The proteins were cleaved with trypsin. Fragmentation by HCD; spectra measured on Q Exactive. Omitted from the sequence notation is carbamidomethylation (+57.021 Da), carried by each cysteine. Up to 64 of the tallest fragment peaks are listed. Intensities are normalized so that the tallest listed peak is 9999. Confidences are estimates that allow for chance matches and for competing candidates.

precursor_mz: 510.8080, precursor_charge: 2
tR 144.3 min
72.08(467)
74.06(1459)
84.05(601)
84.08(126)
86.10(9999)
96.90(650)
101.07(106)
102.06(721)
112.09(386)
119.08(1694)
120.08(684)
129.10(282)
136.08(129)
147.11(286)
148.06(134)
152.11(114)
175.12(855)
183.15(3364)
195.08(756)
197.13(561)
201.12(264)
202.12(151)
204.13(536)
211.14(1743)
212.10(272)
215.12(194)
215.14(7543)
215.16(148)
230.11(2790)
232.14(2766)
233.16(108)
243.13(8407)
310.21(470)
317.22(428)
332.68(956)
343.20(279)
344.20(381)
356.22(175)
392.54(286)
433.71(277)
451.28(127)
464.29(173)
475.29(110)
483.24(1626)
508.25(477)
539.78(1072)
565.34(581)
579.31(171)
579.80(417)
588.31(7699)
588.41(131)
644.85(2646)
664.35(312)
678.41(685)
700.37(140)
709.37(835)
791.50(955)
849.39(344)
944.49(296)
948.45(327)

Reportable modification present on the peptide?
Nope.

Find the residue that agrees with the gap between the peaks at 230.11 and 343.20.
The step is 113.09; leucine or isoleucine (L/I) has residue mass 113.08 and matches it.

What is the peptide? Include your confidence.
* TQILTFLGK	confident, 99%

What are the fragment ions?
{"y1": 147.11, "y2": 204.13, "y3": 317.22, "y4": 464.29, "y5": 565.34, "y6": 678.41, "y7": 791.50, "b2": 230.11, "b3": 343.20, "y1-H2O": 129.10, "y8-H2O++": 451.28, "b2-H2O": 212.10, "a1": 74.06, "a2": 202.12, "internal ILTF": 475.29, "imm Q-NH3": 84.05, "imm K-NH3": 84.08, "imm L/I": 86.10, "imm Q": 101.07, "imm F": 120.08}

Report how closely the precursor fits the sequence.
Theoretical m/z = 510.8080, thus error = -0.1 ppm.

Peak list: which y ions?
y1, y2, y3, y4, y5, y6 and y7.

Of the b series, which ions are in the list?
b2 and b3.